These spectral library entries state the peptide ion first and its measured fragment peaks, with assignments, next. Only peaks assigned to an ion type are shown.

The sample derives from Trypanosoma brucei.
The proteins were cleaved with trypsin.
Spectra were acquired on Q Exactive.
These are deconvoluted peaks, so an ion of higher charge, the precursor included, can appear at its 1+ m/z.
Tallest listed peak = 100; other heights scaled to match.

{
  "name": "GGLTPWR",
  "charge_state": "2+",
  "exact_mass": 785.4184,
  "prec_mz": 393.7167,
  "peakList": [[115.051, 4, "b2"], [143.118, 4, "GL-CO internal"], [158.093, 3, "y1-NH3"], [159.092, 3, "Imm-W"], [171.113, 2, "GL internal"], [175.119, 35, "y1"], [187.144, 9, "LT-CO internal"], [197.129, 4, "LT-H2O internal"], [200.139, 3, "a3"], [215.139, 10, "LT internal"], [228.135, 16, "b3"], [272.162, 3, "GLT internal"], [280.154, 3, "y4++"], [284.140, 2, "PW internal"], [311.171, 5, "b4-H2O"], [327.691, 3, "y5-H2O++"], [329.181, 12, "b4"], [344.172, 3, "y2-NH3"], [361.198, 10, "y2"], [440.238, 1, "y3-H2O"], [441.227, 4, "y3-NH3"], [458.252, 100, "y3"], [541.288, 8, "y4-H2O"], [542.276, 2, "y4-NH3"], [559.299, 45, "y4"], [654.371, 3, "y5-H2O"], [672.381, 4, "y5"], [711.396, 7, "y6-H2O"]]
}
Confidence: 0.99

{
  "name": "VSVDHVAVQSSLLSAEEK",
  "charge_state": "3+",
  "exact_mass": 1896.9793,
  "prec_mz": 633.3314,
  "peakList": [[101.071, 45, "Imm-Q"], [102.055, 19, "Imm-E"], [110.072, 40, "Imm-H"], [129.103, 100, "y1-H2O"], [130.086, 20, "y1-NH3"], [147.113, 65, "y1"], [159.113, 15, "a2"], [187.108, 16, "b2"], [258.144, 27, "y2-H2O"], [430.227, 20, "y8-NH3++"], [538.261, 24, "b5"], [563.271, 46, "y5"], [637.331, 17, "b6"], [676.352, 77, "y6"], [708.371, 61, "b7"], [807.434, 44, "b8"]]
}
Confidence: 0.99